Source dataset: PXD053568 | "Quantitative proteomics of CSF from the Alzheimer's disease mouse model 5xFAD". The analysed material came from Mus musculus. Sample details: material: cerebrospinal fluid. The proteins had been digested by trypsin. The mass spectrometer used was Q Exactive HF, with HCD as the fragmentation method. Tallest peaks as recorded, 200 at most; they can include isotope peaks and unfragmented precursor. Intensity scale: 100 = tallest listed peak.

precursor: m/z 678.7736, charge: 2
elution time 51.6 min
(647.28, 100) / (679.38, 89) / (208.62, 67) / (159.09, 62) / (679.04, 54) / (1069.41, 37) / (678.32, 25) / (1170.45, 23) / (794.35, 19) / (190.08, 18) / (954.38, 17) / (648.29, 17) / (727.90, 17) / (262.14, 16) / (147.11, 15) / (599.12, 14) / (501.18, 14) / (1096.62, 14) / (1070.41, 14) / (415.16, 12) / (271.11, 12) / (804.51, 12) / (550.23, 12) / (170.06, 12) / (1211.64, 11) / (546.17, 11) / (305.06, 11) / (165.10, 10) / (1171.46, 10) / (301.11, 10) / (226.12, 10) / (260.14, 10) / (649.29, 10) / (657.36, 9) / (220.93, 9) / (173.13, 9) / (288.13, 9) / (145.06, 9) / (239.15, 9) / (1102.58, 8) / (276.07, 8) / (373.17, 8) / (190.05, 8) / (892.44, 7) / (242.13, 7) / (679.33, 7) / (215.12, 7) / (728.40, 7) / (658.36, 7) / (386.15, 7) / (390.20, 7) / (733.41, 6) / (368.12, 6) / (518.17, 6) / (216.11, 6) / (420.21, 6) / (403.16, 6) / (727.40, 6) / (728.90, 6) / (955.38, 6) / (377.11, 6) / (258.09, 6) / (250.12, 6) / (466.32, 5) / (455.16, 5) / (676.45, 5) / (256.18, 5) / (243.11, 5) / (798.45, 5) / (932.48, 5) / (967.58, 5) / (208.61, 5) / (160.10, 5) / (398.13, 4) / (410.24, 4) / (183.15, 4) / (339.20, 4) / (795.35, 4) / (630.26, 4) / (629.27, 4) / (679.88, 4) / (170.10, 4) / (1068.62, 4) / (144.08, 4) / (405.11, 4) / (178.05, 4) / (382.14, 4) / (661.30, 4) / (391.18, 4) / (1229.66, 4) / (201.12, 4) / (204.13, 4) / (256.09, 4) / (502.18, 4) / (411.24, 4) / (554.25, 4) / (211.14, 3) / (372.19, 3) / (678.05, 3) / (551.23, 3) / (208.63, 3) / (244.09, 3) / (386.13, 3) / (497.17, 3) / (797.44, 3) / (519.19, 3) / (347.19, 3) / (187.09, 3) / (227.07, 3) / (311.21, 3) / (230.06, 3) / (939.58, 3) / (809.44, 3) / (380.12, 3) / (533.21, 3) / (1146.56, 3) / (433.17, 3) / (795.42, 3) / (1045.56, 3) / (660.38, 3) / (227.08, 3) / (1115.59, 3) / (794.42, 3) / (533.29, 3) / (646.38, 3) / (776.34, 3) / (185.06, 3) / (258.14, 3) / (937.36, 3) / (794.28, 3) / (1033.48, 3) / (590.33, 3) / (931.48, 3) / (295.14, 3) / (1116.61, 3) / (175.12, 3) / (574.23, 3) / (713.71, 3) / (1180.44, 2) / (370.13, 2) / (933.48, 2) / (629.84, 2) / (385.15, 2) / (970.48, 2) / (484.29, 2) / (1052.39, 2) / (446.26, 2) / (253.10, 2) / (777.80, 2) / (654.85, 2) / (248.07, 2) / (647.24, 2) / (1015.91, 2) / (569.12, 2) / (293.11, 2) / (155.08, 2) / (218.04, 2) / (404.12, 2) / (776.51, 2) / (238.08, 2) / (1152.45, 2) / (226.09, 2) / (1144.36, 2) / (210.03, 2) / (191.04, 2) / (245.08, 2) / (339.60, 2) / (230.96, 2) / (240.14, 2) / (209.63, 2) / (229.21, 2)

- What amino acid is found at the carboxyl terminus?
  Residue: lysine (K).

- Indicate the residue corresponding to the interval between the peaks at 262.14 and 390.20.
  Spacing 128.06 -> glutamine (Q), residue mass 128.06.

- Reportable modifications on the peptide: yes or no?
  Yes - carbamidomethylation on C4 and carbamidomethylation on C7.

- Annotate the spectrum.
  - y1, 147.11
- y2, 262.14
- y3, 390.20
- y4, 550.23
- y5, 647.28
- y6, 794.35
- y7, 954.38
- y8, 1069.41
- y9, 1170.45
- b2, 288.13
- b3, 403.16
- y3-H2O, 372.19
- y3-NH3, 373.17
- y4-NH3, 533.21
- y5-H2O, 629.27
- y5-NH3, 630.26
- y6-H2O, 776.34
- y7-NH3, 937.36
- y8-NH3, 1052.39
- y9-H2O, 1152.45
- b3-H2O, 385.15
- a2, 260.14
- int. TDC(+57.02), 377.11
- int. PC(+57.02)Q, 386.15
- int. C(+57.02)QD, 404.12
- int. PC(+57.02)QD, 501.18
- imm(W), 159.09
- imm(W) iso1, 160.10
- int. PC(+57.02)QD iso1, 502.18
- y4 iso1, 551.23
- y5 iso1, 648.29
- y5 iso2, 649.29
- y6 iso1, 795.35
- y7 iso1, 955.38
- y8 iso1, 1070.41
- y9 iso1, 1171.46

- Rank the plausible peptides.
  1. WTDC(+57.02)FPC(+57.02)QDK | 0.99

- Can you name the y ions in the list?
  y1, y2, y3, y4, y5, y6, y7, y8 and y9.

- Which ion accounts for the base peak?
  Assignment for m/z 647.28: y5, i.e. the last 5 residues (PCQDK), charge 1+.